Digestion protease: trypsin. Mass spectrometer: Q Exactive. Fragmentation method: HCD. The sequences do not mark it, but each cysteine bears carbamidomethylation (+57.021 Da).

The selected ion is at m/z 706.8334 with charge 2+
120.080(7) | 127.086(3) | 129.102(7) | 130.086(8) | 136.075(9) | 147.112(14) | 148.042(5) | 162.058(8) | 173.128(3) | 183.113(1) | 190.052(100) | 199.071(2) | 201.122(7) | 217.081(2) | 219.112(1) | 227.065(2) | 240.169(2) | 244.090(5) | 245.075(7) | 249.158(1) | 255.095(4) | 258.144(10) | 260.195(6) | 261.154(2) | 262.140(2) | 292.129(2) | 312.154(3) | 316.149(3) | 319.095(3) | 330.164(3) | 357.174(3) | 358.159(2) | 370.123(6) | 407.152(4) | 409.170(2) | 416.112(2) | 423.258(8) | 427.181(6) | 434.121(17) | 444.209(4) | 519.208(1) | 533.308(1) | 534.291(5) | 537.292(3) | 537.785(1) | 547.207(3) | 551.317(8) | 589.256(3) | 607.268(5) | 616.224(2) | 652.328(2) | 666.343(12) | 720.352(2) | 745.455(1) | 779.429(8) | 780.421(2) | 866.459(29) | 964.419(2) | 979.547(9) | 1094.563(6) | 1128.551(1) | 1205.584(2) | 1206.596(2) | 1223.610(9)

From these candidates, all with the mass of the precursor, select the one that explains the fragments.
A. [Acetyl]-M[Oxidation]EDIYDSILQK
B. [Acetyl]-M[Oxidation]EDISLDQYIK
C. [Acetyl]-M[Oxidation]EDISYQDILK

Result: B, [Acetyl]-M[Oxidation]EDISLDQYIK. Series b and y, matched ions: 9 for A, 14 for B and 11 for C.

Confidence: 99%
Assignments: 147.112 [y1], 260.195 [y2], 423.258 [y3], 551.317 [y4], 666.343 [y5], 779.429 [y6], 866.459 [y7], 979.547 [y8], 1094.563 [y9], 1223.610 [y10], 190.052 [b1], 319.095 [b2], 434.121 [b3], 547.207 [b4], 129.102 [y1-H2O], 130.086 [y1-NH3], 533.308 [y4-H2O], 534.291 [y4-NH3], 255.095 [b2-CH4SO], 370.123 [b3-CH4SO], 416.112 [b3-H2O], 616.224 [b5-H2O], 162.058 [a1], 519.208 [a4], 173.128 [internal-IS-CO], 183.113 [internal-IS-H2O], 201.122 [internal-IS], 217.081 [internal-ED-CO], 227.065 [internal-ED-H2O], 244.090 [internal-DQ], 245.075 [internal-ED], 292.129 [internal-QY], 316.149 [internal-DIS], 357.174 [internal-LDQ], 358.159 [internal-EDI], 407.152 [internal-DQY], 444.209 [internal-SLDQ], 136.075 [immonium Y]